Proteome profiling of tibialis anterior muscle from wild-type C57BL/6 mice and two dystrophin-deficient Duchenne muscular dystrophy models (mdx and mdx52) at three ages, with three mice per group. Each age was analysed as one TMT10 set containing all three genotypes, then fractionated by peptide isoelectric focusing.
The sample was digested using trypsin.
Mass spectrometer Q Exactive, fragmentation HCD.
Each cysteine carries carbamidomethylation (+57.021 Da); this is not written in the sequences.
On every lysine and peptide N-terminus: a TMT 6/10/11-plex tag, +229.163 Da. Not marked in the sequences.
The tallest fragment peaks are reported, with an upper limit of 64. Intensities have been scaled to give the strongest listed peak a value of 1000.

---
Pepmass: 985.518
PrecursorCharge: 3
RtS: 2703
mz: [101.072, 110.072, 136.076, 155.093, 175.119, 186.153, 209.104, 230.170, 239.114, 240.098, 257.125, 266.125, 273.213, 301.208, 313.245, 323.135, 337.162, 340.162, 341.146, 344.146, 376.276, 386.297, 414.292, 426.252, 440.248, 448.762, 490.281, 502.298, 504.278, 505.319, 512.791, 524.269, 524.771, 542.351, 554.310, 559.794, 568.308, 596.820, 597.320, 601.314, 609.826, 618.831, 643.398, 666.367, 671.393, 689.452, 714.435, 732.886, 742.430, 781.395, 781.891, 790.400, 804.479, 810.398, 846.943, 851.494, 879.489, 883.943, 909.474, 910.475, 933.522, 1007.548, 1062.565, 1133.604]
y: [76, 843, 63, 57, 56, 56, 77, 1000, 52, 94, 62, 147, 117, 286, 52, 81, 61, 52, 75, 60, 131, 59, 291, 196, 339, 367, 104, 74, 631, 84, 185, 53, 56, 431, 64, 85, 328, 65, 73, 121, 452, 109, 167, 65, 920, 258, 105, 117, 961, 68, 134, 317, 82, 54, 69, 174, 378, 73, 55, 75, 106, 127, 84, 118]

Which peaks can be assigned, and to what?
301.208  b1 +A
414.292  b2 +L
542.351  b3 +Q
671.393  b4 +E
742.430  b5 +A
879.489  b6 +H
440.248  b6²⁺
1007.548  b7 +Q
504.278  b7²⁺
568.308  b8²⁺ +Q
618.831  b9²⁺ +T
732.886  b11²⁺ +LD
790.400  b12²⁺ +D
846.943  b13²⁺ +L
559.794  b8-NH3²⁺
609.826  b9-H2O²⁺
666.367  b10-H2O²⁺
781.395  b12-H2O²⁺
781.891  b12-NH3²⁺
273.213  a1
386.297  a2
643.398  a4
714.435  a5
851.494  a6
209.104  internal-AH
257.125  internal-QQ
266.125  internal-HQ
337.162  internal-AHQ
344.146  internal-LDD
101.072  Q immonium
110.072  H immonium
230.170  tag ion

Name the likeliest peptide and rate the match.
ALQEAHQQTLDDLQAEEDKVNT - fairly confident